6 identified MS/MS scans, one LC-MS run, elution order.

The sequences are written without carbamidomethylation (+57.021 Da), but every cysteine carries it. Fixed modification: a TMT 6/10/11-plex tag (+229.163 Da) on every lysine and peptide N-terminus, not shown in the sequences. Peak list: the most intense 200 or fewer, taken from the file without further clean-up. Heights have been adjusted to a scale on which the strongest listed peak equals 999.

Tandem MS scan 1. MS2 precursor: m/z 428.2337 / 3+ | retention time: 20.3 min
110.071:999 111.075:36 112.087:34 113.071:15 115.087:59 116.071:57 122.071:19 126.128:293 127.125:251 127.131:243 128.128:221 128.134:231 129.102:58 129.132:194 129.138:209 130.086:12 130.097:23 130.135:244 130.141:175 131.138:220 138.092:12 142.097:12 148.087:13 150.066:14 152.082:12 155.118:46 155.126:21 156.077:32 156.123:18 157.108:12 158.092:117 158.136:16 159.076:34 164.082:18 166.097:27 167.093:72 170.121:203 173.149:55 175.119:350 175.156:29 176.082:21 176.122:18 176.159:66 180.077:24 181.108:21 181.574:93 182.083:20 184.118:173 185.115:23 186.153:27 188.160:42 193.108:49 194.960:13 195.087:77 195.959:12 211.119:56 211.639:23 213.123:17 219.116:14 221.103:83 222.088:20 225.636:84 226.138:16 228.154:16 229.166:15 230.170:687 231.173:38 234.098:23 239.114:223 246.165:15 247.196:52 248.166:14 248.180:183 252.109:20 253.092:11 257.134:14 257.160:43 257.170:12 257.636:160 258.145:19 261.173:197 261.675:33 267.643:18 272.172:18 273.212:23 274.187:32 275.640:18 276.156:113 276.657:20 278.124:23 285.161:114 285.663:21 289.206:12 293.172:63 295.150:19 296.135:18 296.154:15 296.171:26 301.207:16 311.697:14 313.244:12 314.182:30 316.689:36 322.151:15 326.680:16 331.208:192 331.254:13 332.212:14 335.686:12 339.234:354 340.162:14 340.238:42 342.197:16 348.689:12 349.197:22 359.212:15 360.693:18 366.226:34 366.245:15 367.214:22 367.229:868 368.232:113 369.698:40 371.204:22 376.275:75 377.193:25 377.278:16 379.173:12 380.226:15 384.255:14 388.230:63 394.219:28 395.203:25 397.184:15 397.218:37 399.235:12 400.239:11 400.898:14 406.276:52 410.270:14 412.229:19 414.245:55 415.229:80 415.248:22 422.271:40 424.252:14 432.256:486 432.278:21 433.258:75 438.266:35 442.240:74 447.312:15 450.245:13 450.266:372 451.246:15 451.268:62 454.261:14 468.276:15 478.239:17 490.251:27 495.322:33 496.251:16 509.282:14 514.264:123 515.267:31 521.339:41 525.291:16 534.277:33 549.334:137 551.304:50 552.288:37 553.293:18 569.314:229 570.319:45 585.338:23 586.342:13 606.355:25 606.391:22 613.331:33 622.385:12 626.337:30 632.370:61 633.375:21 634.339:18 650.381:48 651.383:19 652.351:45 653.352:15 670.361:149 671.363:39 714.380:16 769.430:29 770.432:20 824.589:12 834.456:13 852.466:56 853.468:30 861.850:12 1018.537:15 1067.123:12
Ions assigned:
  110.071 H immonium
  111.075 H immonium isotope
  112.087 R-NH3 immonium
  126.128 reporter ion
  127.125 reporter ion
  127.131 reporter ion
  128.128 reporter ion
  128.134 reporter ion
  129.132 reporter ion
  129.138 reporter ion
  130.135 reporter ion
  130.141 reporter ion
  131.138 reporter ion
  157.108 y1-H2O+
  158.092 y1-NH3+
  159.076 internal TG
  175.119 y1+
  176.122 y1+ isotope
  184.118 b1++
  211.119 internal TH-CO
  221.103 internal TH-H2O
  230.170 cleaved tag
  231.173 cleaved tag isotope
  239.114 internal TH
  257.160 y2-NH3+
  257.636 b2++
  258.145 internal TGV
  274.187 y2+
  276.156 y5-H2O++
  276.657 y5-H2O++ isotope
  278.124 internal HTG-H2O
  285.161 y5++
  285.663 y5++ isotope
  296.135 internal HTG
  314.182 y3-NH3+
  322.151 internal THT-H2O
  326.680 y6-H2O++
  331.208 y3+
  332.212 y3+ isotope
  335.686 y6++
  339.234 a1+
  340.162 internal THT
  340.238 a1+ isotope
  348.689 b4-H2O++
  367.229 b1+
  368.232 b1+ isotope
  395.203 internal HTGV
  397.184 internal THTG
  414.245 y4-H2O+
  415.229 y4-NH3+
  415.248 y4-H2O+ isotope
  432.256 y4+
  433.258 y4+ isotope
  450.266 b2-CH4SO+
  451.268 b2-CH4SO+ isotope
  496.251 b2-H2O+
  514.264 b2+
  515.267 b2+ isotope
  549.334 b3-CH4SO+
  551.304 y5-H2O+
  552.288 y5-NH3+
  553.293 y5-NH3+ isotope
  569.314 y5+
  570.319 y5+ isotope
  585.338 a3+
  586.342 a3+ isotope
  613.331 b3+
  650.381 b4-CH4SO+
  651.383 b4-CH4SO+ isotope
  652.351 y6-H2O+
  653.352 y6-H2O+ isotope
  670.361 y6+
  671.363 y6+ isotope
  714.380 b4+
  769.430 y7+
  770.432 y7+ isotope
  852.466 y8-CH4SO+
  853.468 y8-CH4SO+ isotope
Best match: HM[+15.9949]VTHTGVR
Match confidence: 99%
Other possibilities: n/a
Elemental formula: C51[13C]4H92N17[15N]O15S
Calculated monoisotopic mass: 1281.6815 Da
Matched intensity: 73%

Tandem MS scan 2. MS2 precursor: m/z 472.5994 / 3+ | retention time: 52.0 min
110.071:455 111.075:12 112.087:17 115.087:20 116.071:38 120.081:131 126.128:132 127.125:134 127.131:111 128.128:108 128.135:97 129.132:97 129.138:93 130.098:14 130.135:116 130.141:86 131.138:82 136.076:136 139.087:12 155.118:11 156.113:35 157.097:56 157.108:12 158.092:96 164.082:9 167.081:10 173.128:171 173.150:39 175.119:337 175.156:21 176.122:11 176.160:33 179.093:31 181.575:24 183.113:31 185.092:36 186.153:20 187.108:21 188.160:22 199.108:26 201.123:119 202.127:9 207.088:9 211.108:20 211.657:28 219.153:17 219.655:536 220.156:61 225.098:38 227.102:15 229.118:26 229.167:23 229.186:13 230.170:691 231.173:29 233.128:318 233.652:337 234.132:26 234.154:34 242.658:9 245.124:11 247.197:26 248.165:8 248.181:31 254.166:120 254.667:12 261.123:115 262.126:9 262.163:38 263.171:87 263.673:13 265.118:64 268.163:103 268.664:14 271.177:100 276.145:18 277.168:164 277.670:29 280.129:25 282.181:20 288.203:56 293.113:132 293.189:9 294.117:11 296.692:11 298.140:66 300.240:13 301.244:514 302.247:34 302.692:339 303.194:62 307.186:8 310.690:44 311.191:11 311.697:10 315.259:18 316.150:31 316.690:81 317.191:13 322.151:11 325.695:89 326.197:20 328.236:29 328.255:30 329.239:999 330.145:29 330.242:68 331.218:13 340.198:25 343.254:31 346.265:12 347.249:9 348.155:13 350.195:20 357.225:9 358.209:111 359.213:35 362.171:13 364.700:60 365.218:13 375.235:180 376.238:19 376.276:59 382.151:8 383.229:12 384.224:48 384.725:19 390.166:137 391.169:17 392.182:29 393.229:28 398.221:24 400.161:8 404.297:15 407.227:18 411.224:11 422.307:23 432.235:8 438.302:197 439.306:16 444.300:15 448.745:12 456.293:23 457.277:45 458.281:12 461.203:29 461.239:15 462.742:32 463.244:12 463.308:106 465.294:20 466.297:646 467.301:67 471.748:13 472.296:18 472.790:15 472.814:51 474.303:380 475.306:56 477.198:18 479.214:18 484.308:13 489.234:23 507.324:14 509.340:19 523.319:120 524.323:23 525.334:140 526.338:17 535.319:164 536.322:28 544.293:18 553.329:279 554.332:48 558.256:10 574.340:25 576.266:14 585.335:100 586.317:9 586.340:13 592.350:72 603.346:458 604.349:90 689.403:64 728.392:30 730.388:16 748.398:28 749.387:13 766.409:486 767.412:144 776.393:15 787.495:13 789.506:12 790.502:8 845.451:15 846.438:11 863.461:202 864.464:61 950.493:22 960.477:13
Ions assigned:
  110.071 H immonium
  111.075 H immonium isotope
  112.087 R-NH3 immonium
  126.128 reporter ion
  127.125 reporter ion
  127.131 reporter ion
  128.128 reporter ion
  128.135 reporter ion
  129.132 reporter ion
  129.138 reporter ion
  130.135 reporter ion
  130.141 reporter ion
  131.138 reporter ion
  136.076 Y immonium
  157.097 internal SP-CO
  157.108 y1-H2O+
  158.092 y1-NH3+
  167.081 internal SP-H2O
  173.128 internal SI-CO
  175.119 y1+
  176.122 y1+ isotope
  183.113 internal SI-H2O
  185.092 internal SP
  187.108 internal VS
  201.123 internal SI
  202.127 internal SI isotope
  207.088 internal HS-H2O
  211.108 internal EV-H2O
  225.098 internal HS
  229.118 internal EV
  230.170 cleaved tag
  231.173 cleaved tag isotope
  233.128 internal PY-CO
  233.652 b2++
  234.132 internal PY-CO isotope
  234.154 b2++ isotope
  261.123 internal PY
  262.126 internal PY isotope
  265.118 internal YE-CO
  268.163 b3-H2O++
  268.664 b3-H2O++ isotope
  271.177 y2-NH3+
  277.168 b3++
  277.670 b3++ isotope
  288.203 y2+
  293.113 internal YE
  294.117 internal YE isotope
  298.140 internal EVS-H2O
  301.244 a1+
  302.247 a1+ isotope
  316.150 internal EVS
  316.690 b4-H2O++
  317.191 b4-H2O++ isotope
  322.151 internal HSP
  325.695 b4++
  326.197 b4++ isotope
  329.239 b1+
  330.145 internal SPY-H2O
  330.242 b1+ isotope
  348.155 internal SPY
  357.225 y3-H2O+
  358.209 y3-NH3+
  359.213 y3-NH3+ isotope
  375.235 y3+
  376.238 y3+ isotope
  390.166 internal PYE
  391.169 internal PYE isotope
  392.182 internal YEV
  398.221 b5-H2O++
  407.227 b5++
  432.235 y7++
  438.302 a2+
  439.306 a2+ isotope
  456.293 y4-H2O+
  457.277 y4-NH3+
  458.281 y4-NH3+ isotope
  462.742 b6-H2O++
  463.244 b6-H2O++ isotope
  466.297 b2+
  467.301 b2+ isotope
  474.303 y4+
  475.306 y4+ isotope
  477.198 internal SPYE
  479.214 internal YEVS
  489.234 internal PYEV
  525.334 a3+
  526.338 a3+ isotope
  535.319 b3-H2O+
  536.322 b3-H2O+ isotope
  553.329 b3+
  554.332 b3+ isotope
  576.266 internal PYEVS
  585.335 y5-H2O+
  586.317 y5-NH3+
  586.340 y5-H2O+ isotope
  603.346 y5+
  604.349 y5+ isotope
  748.398 y6-H2O+
  749.387 y6-NH3+
  766.409 y6+
  767.412 y6+ isotope
  845.451 y7-H2O+
  846.438 y7-NH3+
  863.461 y7+
  864.464 y7+ isotope
  950.493 y8+
Best match: VHSPYEVSIR
Match confidence: 99%
Other possibilities: n/a
Elemental formula: C61[13C]4H103N16[15N]O18
Calculated monoisotopic mass: 1414.7772 Da
Matched intensity: 77%
Protein: Synaptosomal-associated protein 47 (Snap47, Q8R570)
Location: 259-268

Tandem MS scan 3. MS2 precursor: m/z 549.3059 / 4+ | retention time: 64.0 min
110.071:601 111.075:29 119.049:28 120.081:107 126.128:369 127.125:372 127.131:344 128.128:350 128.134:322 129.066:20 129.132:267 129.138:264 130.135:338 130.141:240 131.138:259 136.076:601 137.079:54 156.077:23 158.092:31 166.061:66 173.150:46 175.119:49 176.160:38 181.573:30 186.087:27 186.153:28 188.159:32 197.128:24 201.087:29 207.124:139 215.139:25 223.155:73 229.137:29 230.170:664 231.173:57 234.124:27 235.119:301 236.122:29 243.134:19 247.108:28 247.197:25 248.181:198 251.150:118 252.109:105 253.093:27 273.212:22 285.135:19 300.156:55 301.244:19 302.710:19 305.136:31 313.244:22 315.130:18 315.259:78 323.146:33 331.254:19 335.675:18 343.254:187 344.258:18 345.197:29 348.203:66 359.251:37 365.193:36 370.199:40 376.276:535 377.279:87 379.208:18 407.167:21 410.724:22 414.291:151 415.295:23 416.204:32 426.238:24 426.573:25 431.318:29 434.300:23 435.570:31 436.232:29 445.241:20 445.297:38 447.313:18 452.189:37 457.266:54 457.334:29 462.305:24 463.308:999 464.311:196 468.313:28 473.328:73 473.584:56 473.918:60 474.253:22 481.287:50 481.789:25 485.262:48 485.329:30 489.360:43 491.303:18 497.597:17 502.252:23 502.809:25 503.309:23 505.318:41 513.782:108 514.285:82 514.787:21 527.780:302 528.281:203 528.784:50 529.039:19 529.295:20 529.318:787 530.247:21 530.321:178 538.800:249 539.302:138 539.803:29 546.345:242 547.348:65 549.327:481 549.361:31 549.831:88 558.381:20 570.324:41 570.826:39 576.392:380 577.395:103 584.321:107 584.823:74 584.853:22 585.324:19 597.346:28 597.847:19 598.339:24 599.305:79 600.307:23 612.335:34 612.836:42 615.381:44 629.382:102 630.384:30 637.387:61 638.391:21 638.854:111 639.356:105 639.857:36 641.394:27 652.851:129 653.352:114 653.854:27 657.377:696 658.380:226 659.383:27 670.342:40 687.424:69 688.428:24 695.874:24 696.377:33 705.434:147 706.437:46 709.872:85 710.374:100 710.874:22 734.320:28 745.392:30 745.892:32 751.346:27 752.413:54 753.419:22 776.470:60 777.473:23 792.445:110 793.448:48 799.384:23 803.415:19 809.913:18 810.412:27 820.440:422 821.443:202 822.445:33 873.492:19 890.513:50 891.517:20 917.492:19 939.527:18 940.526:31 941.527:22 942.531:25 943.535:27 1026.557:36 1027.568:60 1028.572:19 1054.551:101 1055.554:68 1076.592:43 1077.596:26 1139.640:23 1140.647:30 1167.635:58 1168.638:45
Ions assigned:
  110.071 H immonium
  111.075 H immonium isotope
  126.128 reporter ion
  127.125 reporter ion
  127.131 reporter ion
  128.128 reporter ion
  128.134 reporter ion
  129.132 reporter ion
  129.138 reporter ion
  130.135 reporter ion
  130.141 reporter ion
  131.138 reporter ion
  136.076 Y immonium
  137.079 Y immonium isotope
  158.092 internal NA-CO
  186.087 internal NA
  201.087 internal AE
  207.124 internal PH-CO
  215.139 internal EL-CO
  223.155 y2-H2O++
  230.170 cleaved tag
  231.173 cleaved tag isotope
  235.119 internal PH
  236.122 internal PH isotope
  243.134 internal EL
  251.150 internal HL
  252.109 internal HN
  315.130 internal ADQ
  315.259 a1+
  323.146 internal HNA
  343.254 b1+
  344.258 b1+ isotope
  348.203 internal PHL
  359.251 y1-NH3+
  365.193 internal LHN
  376.276 y1+
  377.279 y1+ isotope
  414.291 b2+
  415.295 b2+ isotope
  426.573 y9+++
  435.570 b9+++
  436.232 internal LHNA
  445.297 y2-H2O+
  452.189 internal HNAE
  463.308 y2+
  464.311 y2+ isotope
  473.584 b10+++
  473.918 b10+++ isotope
  474.253 b10+++ 2nd isotope
  485.262 internal PHLH
  502.252 internal HLHN
  527.780 b7++
  528.281 b7++ isotope
  528.784 b7++ 2nd isotope
  529.318 b3+
  530.321 b3+ isotope
  558.381 y3-H2O+
  576.392 y3+
  577.395 y3+ isotope
  584.321 b8++
  584.823 b8++ isotope
  585.324 b8++ 2nd isotope
  599.305 internal PHLHN
  600.307 internal PHLHN isotope
  629.382 a4+
  630.384 a4+ isotope
  652.851 b9++
  653.352 b9++ isotope
  653.854 b9++ 2nd isotope
  657.377 b4+
  658.380 b4+ isotope
  659.383 b4+ 2nd isotope
  670.342 internal PHLHNA
  687.424 y4-H2O+
  688.428 y4-H2O+ isotope
  705.434 y4+
  706.437 y4+ isotope
  709.872 b10++
  710.374 b10++ isotope
  710.874 b10++ 2nd isotope
  745.392 b11++
  745.892 b11++ isotope
  776.470 y5+
  777.473 y5+ isotope
  792.445 a5+
  793.448 a5+ isotope
  803.415 b5-NH3+
  809.913 b12++
  810.412 b12++ isotope
  820.440 b5+
  821.443 b5+ isotope
  822.445 b5+ 2nd isotope
  873.492 y6-NH3+
  890.513 y6+
  891.517 y6+ isotope
  917.492 b6+
  1026.557 a7+
  1027.568 y7+
  1028.572 y7+ isotope
  1054.551 b7+
  1055.554 b7+ isotope
  1139.640 a8+
  1140.647 y8+
  1167.635 b8+
  1168.638 b8+ isotope
Best match: LADQYPHLHNAELSK
Match confidence: 99%
Other possibilities: n/a
Elemental formula: C93[13C]8H158N24[15N]2O28
Calculated monoisotopic mass: 2193.1948 Da
Matched intensity: 77%

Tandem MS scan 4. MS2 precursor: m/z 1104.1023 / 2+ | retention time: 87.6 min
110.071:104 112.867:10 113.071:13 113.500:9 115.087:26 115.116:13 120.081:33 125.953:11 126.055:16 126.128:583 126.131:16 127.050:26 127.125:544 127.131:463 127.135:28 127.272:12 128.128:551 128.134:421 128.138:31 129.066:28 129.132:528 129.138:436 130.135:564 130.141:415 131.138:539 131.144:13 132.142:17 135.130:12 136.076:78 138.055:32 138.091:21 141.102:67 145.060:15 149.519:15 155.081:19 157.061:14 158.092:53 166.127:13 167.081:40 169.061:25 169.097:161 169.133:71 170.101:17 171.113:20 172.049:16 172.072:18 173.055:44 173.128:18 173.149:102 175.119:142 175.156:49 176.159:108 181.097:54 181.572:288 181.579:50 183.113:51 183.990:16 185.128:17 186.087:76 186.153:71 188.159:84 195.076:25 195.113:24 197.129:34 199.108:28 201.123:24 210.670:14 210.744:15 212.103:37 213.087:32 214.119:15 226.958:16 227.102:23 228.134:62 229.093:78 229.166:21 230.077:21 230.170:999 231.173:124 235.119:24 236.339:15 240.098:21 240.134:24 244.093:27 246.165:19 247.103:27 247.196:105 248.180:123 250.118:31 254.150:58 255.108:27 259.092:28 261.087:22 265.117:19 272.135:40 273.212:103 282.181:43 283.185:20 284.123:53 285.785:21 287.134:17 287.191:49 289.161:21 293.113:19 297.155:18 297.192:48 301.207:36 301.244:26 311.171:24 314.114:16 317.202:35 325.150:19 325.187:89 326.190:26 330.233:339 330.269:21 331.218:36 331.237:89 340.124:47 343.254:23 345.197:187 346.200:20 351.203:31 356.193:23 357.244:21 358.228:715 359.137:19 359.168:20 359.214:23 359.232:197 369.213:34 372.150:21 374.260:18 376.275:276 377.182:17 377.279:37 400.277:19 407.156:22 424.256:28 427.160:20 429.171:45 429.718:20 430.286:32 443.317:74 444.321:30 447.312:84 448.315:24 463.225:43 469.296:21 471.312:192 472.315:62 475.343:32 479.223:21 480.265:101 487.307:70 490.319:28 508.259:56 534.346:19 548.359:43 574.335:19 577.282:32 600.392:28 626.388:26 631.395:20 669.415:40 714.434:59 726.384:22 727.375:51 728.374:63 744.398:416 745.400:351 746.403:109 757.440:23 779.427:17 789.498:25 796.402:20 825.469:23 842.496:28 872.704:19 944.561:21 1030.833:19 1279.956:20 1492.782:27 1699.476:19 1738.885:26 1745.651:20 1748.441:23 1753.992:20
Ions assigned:
  126.128 reporter ion
  126.131 reporter ion
  127.125 reporter ion
  127.131 reporter ion
  127.135 reporter ion
  128.128 reporter ion
  128.134 reporter ion
  128.138 reporter ion
  129.132 reporter ion
  129.138 reporter ion
  130.135 reporter ion
  130.141 reporter ion
  131.138 reporter ion
  131.144 reporter ion
  132.142 reporter ion isotope
  158.092 y1-NH3+
  175.119 y1+
  228.134 internal VGA
  230.170 cleaved tag
  231.173 cleaved tag isotope
  254.150 internal PVG
  272.135 y2-NH3+
  282.181 internal PAL
  283.185 internal PAL isotope
  284.123 internal DPA
  289.161 y2+
  325.187 internal PVGA
  326.190 internal PVGA isotope
  330.233 a1+
  331.237 a1+ isotope
  356.193 internal VQQ
  358.228 b1+
  359.168 y3-NH3+
  369.213 internal PALS
  372.150 internal QQD
  424.256 internal PVGAV
  443.317 a2+
  444.321 a2+ isotope
  463.225 y4+
  471.312 b2+
  472.315 b2+ isotope
  669.415 b4+
  726.384 y7-H2O+
  727.375 y7-NH3+
  744.398 y7+
  745.400 y7+ isotope
  746.403 y7+ 2nd isotope
Best match: QLPTPVGAVQQDPALSSNR
Match confidence: 90%
Other possibilities: n/a
Elemental formula: C92[13C]4H160N27[15N]O31
Calculated monoisotopic mass: 2206.1909 Da
Matched intensity: 63%
Protein: Casein kinase I isoform gamma-3 (Csnk1g3, Q8C4X2)
Location: 330-348

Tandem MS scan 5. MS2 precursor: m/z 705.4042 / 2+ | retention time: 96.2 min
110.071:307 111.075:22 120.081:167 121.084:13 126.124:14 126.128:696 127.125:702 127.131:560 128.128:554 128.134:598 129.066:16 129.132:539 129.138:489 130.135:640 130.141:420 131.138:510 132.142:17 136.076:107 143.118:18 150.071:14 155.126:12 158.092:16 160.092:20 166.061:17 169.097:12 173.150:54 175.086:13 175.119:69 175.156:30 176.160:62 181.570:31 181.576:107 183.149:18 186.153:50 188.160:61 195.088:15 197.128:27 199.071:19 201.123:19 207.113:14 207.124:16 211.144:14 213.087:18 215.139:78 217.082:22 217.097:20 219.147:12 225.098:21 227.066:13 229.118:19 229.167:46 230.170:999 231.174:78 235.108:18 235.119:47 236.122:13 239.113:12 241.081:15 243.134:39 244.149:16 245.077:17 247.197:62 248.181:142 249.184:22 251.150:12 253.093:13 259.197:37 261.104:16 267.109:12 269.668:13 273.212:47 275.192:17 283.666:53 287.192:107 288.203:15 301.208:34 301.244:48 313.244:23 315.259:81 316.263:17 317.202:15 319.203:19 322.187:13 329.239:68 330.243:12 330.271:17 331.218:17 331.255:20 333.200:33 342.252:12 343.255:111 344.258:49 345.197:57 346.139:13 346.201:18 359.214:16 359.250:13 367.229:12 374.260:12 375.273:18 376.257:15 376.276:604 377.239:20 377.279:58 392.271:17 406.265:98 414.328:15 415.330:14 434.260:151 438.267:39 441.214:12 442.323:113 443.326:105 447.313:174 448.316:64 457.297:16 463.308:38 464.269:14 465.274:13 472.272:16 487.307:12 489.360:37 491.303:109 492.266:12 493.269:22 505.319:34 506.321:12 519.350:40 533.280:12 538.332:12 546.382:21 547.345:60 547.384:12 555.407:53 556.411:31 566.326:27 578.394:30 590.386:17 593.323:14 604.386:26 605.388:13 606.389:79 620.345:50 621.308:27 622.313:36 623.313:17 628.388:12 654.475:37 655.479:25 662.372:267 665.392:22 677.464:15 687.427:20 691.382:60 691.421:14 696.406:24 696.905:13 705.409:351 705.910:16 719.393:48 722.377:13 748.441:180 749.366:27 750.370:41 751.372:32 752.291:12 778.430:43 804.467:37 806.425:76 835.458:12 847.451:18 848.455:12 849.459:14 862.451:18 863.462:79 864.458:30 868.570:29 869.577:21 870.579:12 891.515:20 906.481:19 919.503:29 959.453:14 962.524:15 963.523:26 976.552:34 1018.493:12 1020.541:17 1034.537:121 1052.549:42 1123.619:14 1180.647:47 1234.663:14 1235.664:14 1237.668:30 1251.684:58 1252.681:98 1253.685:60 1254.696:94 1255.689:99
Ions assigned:
  120.081 F immonium
  121.084 F immonium isotope
  126.124 reporter ion
  126.128 reporter ion
  127.125 reporter ion
  127.131 reporter ion
  128.128 reporter ion
  128.134 reporter ion
  129.132 reporter ion
  129.138 reporter ion
  130.135 reporter ion
  130.141 reporter ion
  131.138 reporter ion
  132.142 reporter ion isotope
  230.170 cleaved tag
  231.174 cleaved tag isotope
  259.197 a1+
  287.192 b1+
  359.250 y1-NH3+
  376.276 y1+
  377.279 y1+ isotope
  406.265 a2+
  434.260 b2+
  491.303 y2+
  519.350 a3+
  547.345 b3+
  604.386 y3+
  605.388 y3+ isotope
  662.372 b4+
  691.421 y4+
  696.406 p-H2O++
  696.905 p-H2O++ isotope
  705.409 p++
  705.910 p++ isotope
  719.393 b5+
  748.441 y5+
  778.430 a6+
  806.425 b6+
  863.462 y6+
  864.458 y6+ isotope
  891.515 a7+
  919.503 b7+
  976.552 y7+
  1034.537 b8+
  1123.619 y8+
Best match: GFLDGSLDK
Match confidence: 99%
Other possibilities: n/a
Elemental formula: C58[13C]8H106N12[15N]2O19
Calculated monoisotopic mass: 1408.7968 Da
Matched intensity: 65%
Protein: Cytochrome P450 20A1 (Cyp20a1, Q8BKE6)
Location: 208-216

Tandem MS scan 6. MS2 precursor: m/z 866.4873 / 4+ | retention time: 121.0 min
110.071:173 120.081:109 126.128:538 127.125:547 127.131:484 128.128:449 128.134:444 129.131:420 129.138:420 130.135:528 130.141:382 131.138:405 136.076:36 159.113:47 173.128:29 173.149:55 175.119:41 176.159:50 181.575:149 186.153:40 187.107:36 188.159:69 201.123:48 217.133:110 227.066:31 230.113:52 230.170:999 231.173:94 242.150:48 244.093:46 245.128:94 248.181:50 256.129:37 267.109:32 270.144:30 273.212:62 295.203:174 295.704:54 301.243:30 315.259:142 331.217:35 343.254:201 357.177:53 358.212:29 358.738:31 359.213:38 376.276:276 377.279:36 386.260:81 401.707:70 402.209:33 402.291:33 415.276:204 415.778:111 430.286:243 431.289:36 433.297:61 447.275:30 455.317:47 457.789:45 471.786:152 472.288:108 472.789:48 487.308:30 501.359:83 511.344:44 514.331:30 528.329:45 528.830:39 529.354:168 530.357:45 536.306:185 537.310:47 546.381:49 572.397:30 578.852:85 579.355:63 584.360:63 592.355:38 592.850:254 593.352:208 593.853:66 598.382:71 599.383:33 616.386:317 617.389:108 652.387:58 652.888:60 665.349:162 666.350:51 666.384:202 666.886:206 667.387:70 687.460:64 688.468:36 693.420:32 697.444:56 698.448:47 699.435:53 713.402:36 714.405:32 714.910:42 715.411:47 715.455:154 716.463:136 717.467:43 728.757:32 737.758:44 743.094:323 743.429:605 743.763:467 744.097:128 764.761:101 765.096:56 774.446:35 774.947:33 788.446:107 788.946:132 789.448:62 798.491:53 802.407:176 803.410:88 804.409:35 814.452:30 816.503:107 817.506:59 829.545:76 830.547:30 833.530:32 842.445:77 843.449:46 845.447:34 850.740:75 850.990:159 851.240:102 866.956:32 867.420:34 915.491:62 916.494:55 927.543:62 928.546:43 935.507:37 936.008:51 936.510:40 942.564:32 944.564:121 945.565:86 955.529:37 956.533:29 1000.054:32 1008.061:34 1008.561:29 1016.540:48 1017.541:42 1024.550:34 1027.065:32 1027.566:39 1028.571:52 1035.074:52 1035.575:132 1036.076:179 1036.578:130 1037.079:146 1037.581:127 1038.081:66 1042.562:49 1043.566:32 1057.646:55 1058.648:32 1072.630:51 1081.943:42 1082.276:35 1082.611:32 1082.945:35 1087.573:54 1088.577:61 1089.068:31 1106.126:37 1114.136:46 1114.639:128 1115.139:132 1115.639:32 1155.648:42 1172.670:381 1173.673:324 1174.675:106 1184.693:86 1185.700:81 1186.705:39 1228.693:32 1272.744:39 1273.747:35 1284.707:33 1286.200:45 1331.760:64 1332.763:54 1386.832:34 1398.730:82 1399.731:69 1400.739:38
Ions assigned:
  126.128 reporter ion
  127.125 reporter ion
  127.131 reporter ion
  128.128 reporter ion
  128.134 reporter ion
  129.131 reporter ion
  129.138 reporter ion
  130.135 reporter ion
  130.141 reporter ion
  131.138 reporter ion
  230.170 cleaved tag
  231.173 cleaved tag isotope
  315.259 a1+
  343.254 b1+
  357.177 internal QLD
  376.276 y1+
  377.279 y1+ isotope
  402.291 a2+
  415.276 y5-CH4SO++
  415.778 y5-CH4SO++ isotope
  430.286 b2+
  431.289 b2+ isotope
  447.275 y5++
  501.359 a3+
  511.344 b3-H2O+
  529.354 b3+
  530.357 b3+ isotope
  584.360 internal PKE
  598.382 b4-H2O+
  599.383 b4-H2O+ isotope
  616.386 b4+
  617.389 b4+ isotope
  687.460 a5+
  688.468 a5+ isotope
  697.444 b5-H2O+
  698.448 b5-H2O+ isotope
  713.402 internal PKEE
  714.405 internal PKEE isotope
  715.455 b5+
  716.463 y4-CH4SO+
  717.467 y4-CH4SO+ isotope
  798.491 b6-H2O+
  816.503 b6+
  817.506 b6+ isotope
  829.545 y5-CH4SO+
  830.547 y5-CH4SO+ isotope
  842.445 internal PKEEE
  843.449 internal PKEEE isotope
  845.447 y12-H2O++
  944.564 b7+
  945.565 b7+ isotope
  955.529 internal PKEEEL
  956.533 internal PKEEEL isotope
  1057.646 b8+
  1058.648 b8+ isotope
  1072.630 y7-CH4SO+
  1155.648 b9-NH3+
  1172.670 b9+
  1173.673 b9+ isotope
  1174.675 b9+ 2nd isotope
  1272.744 y9-CH4SO+
  1273.747 y9-CH4SO+ isotope
Best match: LSVSVTQLDPKEEELSLQDITM[+15.9949]RK
Match confidence: 90%
Other possibilities: n/a
Elemental formula: C142[13C]12H263N34[15N]3O49S
Calculated monoisotopic mass: 3461.9260 Da
Matched intensity: 50%
Protein: Actin-binding protein WASF1 (Wasf1, Q8R5H6)
Location: 76-99

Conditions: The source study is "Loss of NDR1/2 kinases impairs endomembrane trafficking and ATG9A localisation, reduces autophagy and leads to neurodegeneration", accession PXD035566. Derived from Mus musculus. Recorded for this sample: strain: C57BL/6J background; material: hippocampus; time: postnatal day 20; extract: total proteome (phospho-enrichment flow-through), high-pH reversed-phase fraction; tmt mix: 5 control and 5 Ndr1/2 double knockout hippocampi; fraction: high-pH fraction 4. enzyme=trypsin. Recorded with HCD fragmentation (instrument: Orbitrap Eclipse).